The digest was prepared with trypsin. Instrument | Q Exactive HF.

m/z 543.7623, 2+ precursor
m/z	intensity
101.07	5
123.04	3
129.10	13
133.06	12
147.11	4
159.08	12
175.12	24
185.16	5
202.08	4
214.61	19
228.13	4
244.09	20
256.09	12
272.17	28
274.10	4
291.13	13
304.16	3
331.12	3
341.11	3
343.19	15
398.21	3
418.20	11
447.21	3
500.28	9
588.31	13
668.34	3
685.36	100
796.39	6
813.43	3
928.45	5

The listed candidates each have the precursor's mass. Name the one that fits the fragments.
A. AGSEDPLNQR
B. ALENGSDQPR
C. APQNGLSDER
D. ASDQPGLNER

D

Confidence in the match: near certain
Ions assigned: [(101.07, "imm(Q)"), (159.08, "b2"), (175.12, "y1"), (228.13, "internal LN"), (244.09, "internal DQ"), (256.09, "b3-H2O"), (274.10, "b3"), (304.16, "y2"), (331.12, "internal SDQ"), (343.19, "y6++"), (398.21, "y7-H2O++"), (418.20, "y3"), (588.31, "y5"), (668.34, "y6-NH3"), (685.36, "y6"), (796.39, "y7-NH3"), (813.43, "y7"), (928.45, "y8")]